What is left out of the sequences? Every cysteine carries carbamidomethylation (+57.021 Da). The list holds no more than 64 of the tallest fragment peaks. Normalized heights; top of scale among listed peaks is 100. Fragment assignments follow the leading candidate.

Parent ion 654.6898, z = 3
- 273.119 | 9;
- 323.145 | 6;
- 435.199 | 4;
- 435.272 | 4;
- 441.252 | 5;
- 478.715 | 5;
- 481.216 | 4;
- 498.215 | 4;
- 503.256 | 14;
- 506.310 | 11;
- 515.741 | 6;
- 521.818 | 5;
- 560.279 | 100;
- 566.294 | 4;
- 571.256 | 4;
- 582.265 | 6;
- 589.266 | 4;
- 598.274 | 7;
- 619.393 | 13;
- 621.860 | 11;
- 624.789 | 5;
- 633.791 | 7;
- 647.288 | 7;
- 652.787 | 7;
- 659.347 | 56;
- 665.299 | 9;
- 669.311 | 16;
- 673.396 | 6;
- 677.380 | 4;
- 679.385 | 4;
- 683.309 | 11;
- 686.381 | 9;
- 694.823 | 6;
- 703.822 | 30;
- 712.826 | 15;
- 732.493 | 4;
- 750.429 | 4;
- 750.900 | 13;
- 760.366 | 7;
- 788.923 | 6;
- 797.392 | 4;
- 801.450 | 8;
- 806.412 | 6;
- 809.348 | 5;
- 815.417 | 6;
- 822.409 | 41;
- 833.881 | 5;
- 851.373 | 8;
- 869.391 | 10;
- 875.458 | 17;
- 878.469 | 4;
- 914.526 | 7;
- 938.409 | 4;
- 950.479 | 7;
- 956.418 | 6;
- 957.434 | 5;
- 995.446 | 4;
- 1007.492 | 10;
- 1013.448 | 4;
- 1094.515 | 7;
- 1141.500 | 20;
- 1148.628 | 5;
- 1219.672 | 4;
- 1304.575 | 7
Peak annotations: 435.272 (y3), 506.310 (y4), 619.393 (y5), 1148.628 (y10), 1219.672 (y11), 875.458 (y16^2)
Leading candidate: LVTDADKASEEALLAFIR (0.85)
Molecular formula: C87H144N22O29
Calculated monoisotopic mass: 1961.0470 Da
Mass error: +0.3 ppm
Explained intensity: 8%
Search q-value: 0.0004
Termini: one end was not made by the enzyme
Residues whose order the peaks leave open: L1-V2, T3-K7, S9-L13, F16-R18

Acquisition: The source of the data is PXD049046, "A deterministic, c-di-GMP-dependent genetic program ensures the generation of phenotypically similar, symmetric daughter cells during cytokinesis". The origin of the sample is Myxococcus xanthus. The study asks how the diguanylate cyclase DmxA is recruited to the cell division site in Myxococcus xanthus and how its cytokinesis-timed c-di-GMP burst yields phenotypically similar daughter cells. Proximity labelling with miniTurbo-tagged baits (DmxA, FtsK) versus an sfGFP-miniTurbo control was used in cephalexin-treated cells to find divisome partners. Sample conditions: material: cells; treatment: biotin 100 µM and cephalexin 35 µg/ml; time: 4 h; medium: 1% CTT liquid medium; extract: streptavidin enrichment of biotinylated proteins, on-bead tryptic digest. Digestion enzyme: trypsin. Spectra from Orbitrap Exploris 480, fragmentation method HCD.